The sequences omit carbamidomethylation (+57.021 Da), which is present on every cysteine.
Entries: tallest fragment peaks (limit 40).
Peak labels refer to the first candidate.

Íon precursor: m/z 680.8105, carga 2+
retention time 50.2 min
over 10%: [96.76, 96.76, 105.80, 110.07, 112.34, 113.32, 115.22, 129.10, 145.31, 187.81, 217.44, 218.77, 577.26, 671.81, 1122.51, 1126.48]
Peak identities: 1122.51 (y10), 129.10 (y1-H2O), 671.81 (p-H2O 2+), 110.07 (immonium H)
Best candidate: HTCDLAENVSSK
Confidence: weak
Other possibilities: none close
Neutral mass: 1359.606 Da

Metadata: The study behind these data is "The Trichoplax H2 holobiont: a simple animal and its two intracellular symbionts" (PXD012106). Taxon: Trichoplax sp. H2. The sample: material: whole animals. Enzymatic digestion was performed using trypsin. Measured on Q Exactive (HCD).